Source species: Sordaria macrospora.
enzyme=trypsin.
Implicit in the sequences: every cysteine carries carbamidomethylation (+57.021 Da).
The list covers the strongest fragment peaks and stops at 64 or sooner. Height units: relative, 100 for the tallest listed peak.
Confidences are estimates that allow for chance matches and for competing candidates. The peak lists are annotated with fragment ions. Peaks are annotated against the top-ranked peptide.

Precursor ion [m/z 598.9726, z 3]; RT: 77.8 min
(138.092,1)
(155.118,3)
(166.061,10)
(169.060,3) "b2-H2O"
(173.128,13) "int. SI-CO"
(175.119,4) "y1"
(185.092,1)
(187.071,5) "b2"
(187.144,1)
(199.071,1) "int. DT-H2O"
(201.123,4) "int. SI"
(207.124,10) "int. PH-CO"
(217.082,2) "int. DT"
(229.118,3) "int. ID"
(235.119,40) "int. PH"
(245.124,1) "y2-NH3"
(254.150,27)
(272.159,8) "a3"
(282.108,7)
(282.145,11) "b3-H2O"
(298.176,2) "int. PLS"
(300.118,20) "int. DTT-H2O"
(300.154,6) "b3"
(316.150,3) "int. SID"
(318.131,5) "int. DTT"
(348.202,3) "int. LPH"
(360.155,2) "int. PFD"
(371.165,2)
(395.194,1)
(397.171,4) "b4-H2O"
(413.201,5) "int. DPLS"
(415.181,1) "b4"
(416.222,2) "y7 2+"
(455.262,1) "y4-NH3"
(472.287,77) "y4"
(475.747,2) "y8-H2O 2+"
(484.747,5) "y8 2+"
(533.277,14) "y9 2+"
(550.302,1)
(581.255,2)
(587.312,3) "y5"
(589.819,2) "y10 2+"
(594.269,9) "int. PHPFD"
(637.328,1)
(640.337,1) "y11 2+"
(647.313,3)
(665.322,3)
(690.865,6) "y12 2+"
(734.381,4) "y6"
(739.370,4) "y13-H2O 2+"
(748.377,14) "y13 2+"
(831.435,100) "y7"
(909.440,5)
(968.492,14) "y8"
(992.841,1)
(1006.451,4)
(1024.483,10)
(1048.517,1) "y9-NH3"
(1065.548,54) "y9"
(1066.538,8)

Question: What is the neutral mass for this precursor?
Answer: 1793.896 Da = 3 × (m/z − 1.00728).

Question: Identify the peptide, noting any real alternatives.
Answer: (ac)-GSIDTTLPHPFDPLSR (very strong, 99%)